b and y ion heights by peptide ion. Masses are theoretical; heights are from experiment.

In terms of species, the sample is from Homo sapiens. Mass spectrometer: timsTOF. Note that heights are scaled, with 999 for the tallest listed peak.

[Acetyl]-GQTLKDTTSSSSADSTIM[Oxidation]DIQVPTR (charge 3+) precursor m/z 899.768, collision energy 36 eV
805.3630	999 (b16++)
711.3232	930 (b14++)
1128.5366	860 (y21++)
442.2296	721 (b4)
1061.5110	686 (b10)
731.8640	652 (y13++)
935.4227	652 (b18++)
887.4469	634 (b8)
329.1456	513 (b3)

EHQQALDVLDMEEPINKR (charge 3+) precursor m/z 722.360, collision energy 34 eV
575.2804	999 (b10++)
566.2768	898 (y9++)
705.3219	773 (b12++)
949.9857	743 (y16++)
729.8665	708 (y12++)
378.7218	684 (y6++)
921.4424	654 (b8)
786.4085	630 (y13++)
821.9271	600 (y14++)
627.3937	595 (y5)
707.3471	583 (b6)
461.2249	559 (b8++)
517.7669	547 (b9++)
1018.5151	523 (y17++)
622.8188	511 (y10++)
267.1088	500 (b2)
508.7633	482 (y8++)
756.4363	458 (y6)
594.2631	446 (b5)
395.1674	399 (b3)
672.3530	345 (y11++)
822.3741	339 (b7)
417.2568	309 (y3)
885.4789	285 (y7)
1034.5265	244 (b9)
1343.6987	244 (y11)
1016.5193	220 (y8)
523.2260	196 (b4)
1131.5463	196 (y9)
1244.6304	190 (y10)

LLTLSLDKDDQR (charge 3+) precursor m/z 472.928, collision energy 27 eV
545.2804	999 (y9++)
488.7383	723 (y8++)
595.8042	661 (y10++)
533.2314	618 (y4)
418.2045	504 (y3)
976.4694	491 (y8)
388.6803	482 (y6++)
445.2223	386 (y7++)
889.4374	329 (y7)
776.3533	254 (y6)
303.1775	250 (y2)
1190.6012	215 (y10)
500.2897	210 (b9++)
661.3264	202 (y5)
652.3463	145 (y11++)
1089.5535	131 (y9)

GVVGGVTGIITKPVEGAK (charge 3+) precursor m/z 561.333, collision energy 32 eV
713.9169	999 (y15++)
600.3351	872 (y6)
763.4510	438 (y16++)
942.5619	428 (y9)
685.4061	392 (y14++)
829.4778	367 (y8)
607.3611	285 (y12++)
728.4301	255 (y7)
1112.6674	189 (y11)

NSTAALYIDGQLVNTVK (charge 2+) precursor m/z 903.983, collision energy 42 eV
303.1299	999 (b3)
721.3515	724 (b7)
374.1670	621 (b4)
973.5313	511 (y9)
461.2718	496 (y4)
1249.6787	496 (y11)
445.2041	354 (b5)
1086.6154	291 (y10)
834.4356	268 (b8)

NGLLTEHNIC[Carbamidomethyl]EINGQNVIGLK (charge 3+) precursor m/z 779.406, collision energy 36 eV
828.4938	999 (y8)
285.1557	825 (b3)
942.5367	798 (y9)
317.2183	608 (y3)
430.3024	442 (y4)
1026.5308	435 (y18++)
641.2982	427 (b11++)
496.7616	389 (b9++)
1055.6207	359 (y10)
440.2196	298 (b8++)
576.7770	260 (b10++)
1281.5892	249 (b11)
992.5160	246 (b9)
398.2398	210 (b4)
499.2875	206 (b5)
414.7505	199 (y8++)
697.8403	199 (b12++)
904.4232	195 (b16++)
783.3725	190 (b14++)
953.9575	190 (b17++)
969.9887	186 (y17++)
771.4723	184 (y7)
1083.0728	168 (y19++)
643.4138	161 (y6)
754.8618	161 (b13++)
529.3708	145 (y5)
765.3890	126 (b7)
628.3301	125 (b6)
854.9436	113 (y15++)
528.3140	112 (y10++)
471.7720	110 (y9++)
1344.6940	105 (y12)
1095.5522	97 (b20++)
1010.4995	94 (b18++)
879.4319	90 (b8)
1039.0103	90 (b19++)
672.8506	76 (y12++)
1152.5466	76 (b10)
1571.8210	74 (y14)
1111.5835	73 (y20++)
1394.6732	72 (b12)
919.4649	69 (y16++)
1565.7377	62 (b14)
847.4017	61 (b15++)
1457.7781	54 (y13)
1508.7162	47 (b13)
1184.6633	46 (y11)

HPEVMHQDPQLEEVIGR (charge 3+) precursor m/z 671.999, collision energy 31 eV
938.9647	999 (y16++)
487.7111	892 (b8++)
520.7904	875 (y9++)
594.2704	809 (b5)
710.8626	776 (y12++)
721.3301	743 (b12++)
785.8514	743 (b13++)
974.4149	710 (b8)
702.3781	702 (y6)
573.3355	694 (y5)
1155.6005	685 (y10)
656.8088	669 (b11++)
345.2245	603 (y3)
235.1190	578 (b2)
600.2667	537 (b10++)
891.9276	537 (b15++)
444.2929	528 (y4)
1040.5735	479 (y9)
731.3293	462 (b6)
859.3879	462 (b7)
815.4622	363 (y7)

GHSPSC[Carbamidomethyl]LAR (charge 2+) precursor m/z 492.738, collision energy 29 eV
466.2045	999 (b5)
703.3556	879 (y6)
282.1197	568 (b3)
810.3563	377 (b8)
790.3876	366 (y7)
606.3028	257 (y5)

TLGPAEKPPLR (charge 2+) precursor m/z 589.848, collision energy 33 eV
482.3085	999 (y4)
569.2930	491 (b6)
964.5574	346 (y9)
440.2504	339 (b5)
907.5359	273 (y8)
1004.5775	221 (b10)
739.4461	197 (y6)
610.4035	194 (y5)
794.4407	194 (b8)
810.4832	176 (y7)

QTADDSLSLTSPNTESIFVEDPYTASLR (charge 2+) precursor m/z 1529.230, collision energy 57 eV
375.2350	999 (y3)
1051.5055	516 (y9)
731.3206	470 (b7)
1150.5739	470 (y10)
288.2030	450 (y2)
1297.6423	372 (y11)
807.4359	359 (y7)
1119.5165	340 (b11)
618.2366	313 (b6)
922.4629	229 (y8)
1560.7024	222 (b15)
1032.4844	215 (b10)

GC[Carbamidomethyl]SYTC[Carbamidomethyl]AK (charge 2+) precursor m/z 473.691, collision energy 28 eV
729.3236	999 (y6)
218.1499	642 (y2)
378.1806	464 (y3)
642.2916	357 (y5)
479.2282	336 (y4)
468.1548	209 (b4)

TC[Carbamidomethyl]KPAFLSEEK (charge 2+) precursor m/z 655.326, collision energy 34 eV
920.4724	999 (y8)
276.1554	674 (y2)
487.2333	644 (b4)
823.4196	627 (y7)
390.1806	467 (b3)
492.2300	443 (y4)
605.3141	431 (y5)
558.2704	408 (b5)
1048.5674	360 (y9)
262.0856	355 (b2)
818.4229	343 (b7)
752.3825	313 (y6)
705.3389	183 (b6)
1163.5402	142 (b10)

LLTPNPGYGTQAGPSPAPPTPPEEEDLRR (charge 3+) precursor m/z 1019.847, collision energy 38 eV
1365.6595	999 (y26++)
718.3624	983 (y12++)
539.3188	945 (b5)
1014.5255	807 (b10)
636.3715	607 (b6)
570.7858	599 (y9++)
1022.5084	546 (y19++)
1260.1117	507 (y24++)
1101.5430	461 (y21++)
1043.5116	446 (y8)
328.2231	392 (b3)
669.8361	384 (y11++)
1183.0746	338 (y22++)
856.4564	207 (b8)